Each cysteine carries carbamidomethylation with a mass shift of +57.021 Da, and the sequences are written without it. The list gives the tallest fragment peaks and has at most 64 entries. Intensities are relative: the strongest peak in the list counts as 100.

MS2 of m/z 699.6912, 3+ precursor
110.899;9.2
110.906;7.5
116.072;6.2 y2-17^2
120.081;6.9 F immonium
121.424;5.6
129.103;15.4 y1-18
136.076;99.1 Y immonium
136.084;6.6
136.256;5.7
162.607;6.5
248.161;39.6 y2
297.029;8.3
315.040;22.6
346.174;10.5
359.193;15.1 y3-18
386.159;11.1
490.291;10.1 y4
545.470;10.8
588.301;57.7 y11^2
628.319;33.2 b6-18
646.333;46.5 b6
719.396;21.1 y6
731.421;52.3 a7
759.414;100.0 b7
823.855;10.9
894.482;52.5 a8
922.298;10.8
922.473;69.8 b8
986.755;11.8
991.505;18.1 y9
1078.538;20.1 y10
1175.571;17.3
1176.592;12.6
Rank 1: RFPASSLYPSGSQTQIETK
Confidence: good
PTMs: none
Elemental formula: C92H145N25O31
Error: -1.0 ppm
Matched intensity: 80%
Species: Homo sapiens
Order not fixed by the main ion series: R1-S6, G11-Q13, T14-Q15, I16-E17, T18-K19

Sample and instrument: Species of origin: Homo sapiens. Digestion of the proteins employed trypsin. Peptides were fragmented with HCD.